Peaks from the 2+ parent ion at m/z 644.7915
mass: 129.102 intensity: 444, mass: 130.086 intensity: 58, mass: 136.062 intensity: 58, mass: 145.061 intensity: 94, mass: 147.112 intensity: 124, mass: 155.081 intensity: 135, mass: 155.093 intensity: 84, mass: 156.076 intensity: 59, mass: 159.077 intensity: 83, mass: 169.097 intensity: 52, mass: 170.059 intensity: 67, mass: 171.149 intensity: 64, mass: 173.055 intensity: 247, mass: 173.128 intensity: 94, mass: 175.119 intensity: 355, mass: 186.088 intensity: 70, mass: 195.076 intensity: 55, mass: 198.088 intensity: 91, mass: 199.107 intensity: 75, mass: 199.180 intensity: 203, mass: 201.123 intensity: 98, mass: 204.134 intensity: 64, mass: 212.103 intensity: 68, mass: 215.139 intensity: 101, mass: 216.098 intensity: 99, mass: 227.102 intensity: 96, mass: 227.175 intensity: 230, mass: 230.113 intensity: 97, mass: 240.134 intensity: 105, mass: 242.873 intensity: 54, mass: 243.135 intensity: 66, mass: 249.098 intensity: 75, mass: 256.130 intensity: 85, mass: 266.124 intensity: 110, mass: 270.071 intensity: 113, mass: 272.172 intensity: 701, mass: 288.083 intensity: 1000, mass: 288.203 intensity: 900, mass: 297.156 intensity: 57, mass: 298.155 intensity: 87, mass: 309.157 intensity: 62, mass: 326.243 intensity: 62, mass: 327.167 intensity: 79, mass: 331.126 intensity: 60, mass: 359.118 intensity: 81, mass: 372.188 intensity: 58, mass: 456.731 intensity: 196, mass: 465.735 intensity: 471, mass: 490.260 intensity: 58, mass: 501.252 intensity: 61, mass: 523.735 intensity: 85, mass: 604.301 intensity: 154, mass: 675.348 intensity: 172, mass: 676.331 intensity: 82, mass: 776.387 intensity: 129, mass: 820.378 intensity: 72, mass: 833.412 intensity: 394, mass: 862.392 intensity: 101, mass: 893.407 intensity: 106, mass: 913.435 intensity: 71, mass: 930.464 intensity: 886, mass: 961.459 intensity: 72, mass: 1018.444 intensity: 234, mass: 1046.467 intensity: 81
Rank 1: DGDAPGTANSDLR
ID confidence: firm, 99%
Modifications: none | Elemental formula: C50H81N17O23 | Precursor mass error: -0.5 ppm | Share of listed intensity explained: 58% | Cleavages seen: 10 of 12 | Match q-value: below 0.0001 | Protein match: Cadherin-16 (Cdh16, O88338) | Protein positions: 154-166 | Organism: Mus musculus | Measured neutral mass: 1287.568 Da
Explained peaks: a2 = 145.061, int. PG = 155.081, int. GT = 159.077, int. AP = 169.097, b2 = 173.055, y1 = 175.119, int. AN = 186.088, int. GTA-H2O = 212.103, int. GTA = 230.113, int. PGT = 256.130, b3-H2O = 270.071, b3 = 288.083, y2 = 288.203, int. APGT = 327.167, a4 = 331.126, b4 = 359.118, y9-H2O²⁺ = 456.731, y9²⁺ = 465.735, y4 = 490.260, y10²⁺ = 501.252, y5 = 604.301, y6 = 675.348, y7 = 776.387, y8 = 833.412, y9-NH3 = 913.435, y9 = 930.464

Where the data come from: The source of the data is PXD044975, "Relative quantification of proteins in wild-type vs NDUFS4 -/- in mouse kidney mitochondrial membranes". Species sampled: Mus musculus. Kidney mitochondrial membranes (20 µg) digested with trypsin in 0.5% deoxycholate for 48 h; deoxycholate removed by ethyl acetate extraction; nano C18 reverse-phase LC, 84 min gradient; Q Exactive Plus, HCD top-10 DDA, label-free. The sample: material: kidney mitochondrial membranes; genotype: wild type; health: healthy; time: age 4-5 weeks. Digestion: trypsin. These are HCD spectra.